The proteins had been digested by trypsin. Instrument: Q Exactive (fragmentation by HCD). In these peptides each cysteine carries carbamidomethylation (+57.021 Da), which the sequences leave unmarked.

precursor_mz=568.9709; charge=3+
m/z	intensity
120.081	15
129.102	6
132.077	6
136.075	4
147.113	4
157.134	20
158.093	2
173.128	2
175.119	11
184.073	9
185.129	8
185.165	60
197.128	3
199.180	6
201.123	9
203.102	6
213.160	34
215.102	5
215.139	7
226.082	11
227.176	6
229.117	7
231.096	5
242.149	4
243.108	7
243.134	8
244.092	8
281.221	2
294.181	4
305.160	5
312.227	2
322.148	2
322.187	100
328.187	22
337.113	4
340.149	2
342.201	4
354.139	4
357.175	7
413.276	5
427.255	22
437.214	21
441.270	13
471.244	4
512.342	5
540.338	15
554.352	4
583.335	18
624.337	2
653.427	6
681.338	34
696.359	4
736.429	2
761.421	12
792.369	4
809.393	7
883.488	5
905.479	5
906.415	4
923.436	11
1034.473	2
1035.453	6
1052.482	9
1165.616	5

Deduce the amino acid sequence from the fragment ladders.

The precursor's neutral mass is 1703.891 Da, given m/z 568.9709 and charge 3+.

Here is the y series, read from the C-terminus and starting from water plus a proton (19.018):
y1 175.119: +156.101 = R
y2 322.187: +147.068 = F
y3 437.214: +115.027 = D
y5 681.338: +244.124 = possibly F + P, or L/I + M
y6 809.393: +128.055 = Q
y7 923.436: +114.043 = N
y8 1052.482: +129.046 = E
Step from the last y ion to MH+: 652.42 = a gap of unknown composition

b ions: N-terminus first, starting mass one proton (1.007):
b2 213.160: +212.153 = possibly L/I + V
b3 312.227: +99.067 = V
b4 427.255: +115.028 = D
b5 540.338: +113.083 = L/I
b6 653.427: +113.089 = L/I

That gives <gap 212.153>VDLLENQ<gap 244.124>DFR; these steps do not settle the rest. Any L could be I.

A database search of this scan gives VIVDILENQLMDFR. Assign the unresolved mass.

212.153 = VI (calculated 212.152)
244.124 = LM (calculated 244.125)
Total: 1703.892 Da calculated, 1703.891 Da from the precursor.

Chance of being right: 99%
Fragment annotation:
120.081	Imm-F
158.093	y1-NH3
175.119	y1
185.165	a2
199.180	IL-CO internal
201.123	DI-CO internal
213.160	b2
215.102	VD internal
215.139	LE-CO internal
226.082	EN-H2O internal
227.176	IL internal
229.117	DI internal
242.149	QL internal
243.108	NQ internal
243.134	LE internal
244.092	EN internal
305.160	y2-NH3
312.227	b3
322.187	y2
328.187	IVD internal
342.201	DIL internal
357.175	LEN internal
427.255	b4
437.214	y3
441.270	IVDI internal
471.244	DILE internal
512.342	a5
540.338	b5
653.427	b6
681.338	y5
792.369	y6-NH3
809.393	y6
906.415	y7-NH3
923.436	y7
1034.473	y8-H2O
1035.453	y8-NH3
1052.482	y8